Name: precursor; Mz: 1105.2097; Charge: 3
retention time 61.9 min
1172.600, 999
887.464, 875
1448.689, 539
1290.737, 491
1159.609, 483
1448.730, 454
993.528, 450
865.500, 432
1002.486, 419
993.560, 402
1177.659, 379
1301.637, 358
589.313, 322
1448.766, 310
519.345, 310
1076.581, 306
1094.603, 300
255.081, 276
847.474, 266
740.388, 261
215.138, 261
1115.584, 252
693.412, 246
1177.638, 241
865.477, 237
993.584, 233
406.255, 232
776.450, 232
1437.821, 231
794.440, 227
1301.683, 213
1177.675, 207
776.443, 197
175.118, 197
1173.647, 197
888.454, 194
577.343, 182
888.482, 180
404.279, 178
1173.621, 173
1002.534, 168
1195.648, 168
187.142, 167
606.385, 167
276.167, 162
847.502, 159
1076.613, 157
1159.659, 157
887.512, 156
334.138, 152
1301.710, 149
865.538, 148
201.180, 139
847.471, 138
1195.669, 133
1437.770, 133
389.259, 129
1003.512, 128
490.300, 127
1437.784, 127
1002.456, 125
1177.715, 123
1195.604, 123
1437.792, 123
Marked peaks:
175.118 → y1+
276.167 → y2+
490.300 → y4+
740.388 → y6+
887.464 → y7+
1002.486 → y8+
1115.584 → y9+
1172.600 → y10+
1301.637 → y11+
1448.689 → y12+
406.255 → b1+
519.345 → b2+
606.385 → b3+
693.412 → b4+
865.500 → b6+
993.560 → b7+
1094.603 → b8+
1195.648 → b9+
1437.770 → b11+
776.443 → b5-H2O+
847.474 → b6-H2O+
1076.581 → b8-H2O+
1177.638 → b9-H2O+
1290.737 → b10-H2O+
187.142 → internal TI-CO
215.138 → internal TI
334.138 → internal FEG
Best candidate: [iTRAQ8plex]-TLSSTAQTTIEIDSLFEGIDFYSTITR
Match confidence: almost certain, 99%
Molecular formula: C140[13C]7H233N34[15N]O51
Explained intensity: 53%
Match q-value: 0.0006
Order not shown by the fragments: T5-A6, I10-E11, I12-L15, Y22-S23, T24-I25

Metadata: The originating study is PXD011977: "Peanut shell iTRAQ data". The sample originates from Arachis hypogaea. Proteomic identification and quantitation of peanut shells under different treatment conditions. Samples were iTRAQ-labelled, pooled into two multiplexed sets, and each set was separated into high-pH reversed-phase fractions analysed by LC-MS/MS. The sample: run type: fraction series; material: shell; extract: high-pH reversed-phase peptide fraction; itraq channels: mixed treatment conditions. The peptides result from digestion with trypsin. Note that the instrument was TripleTOF 5600.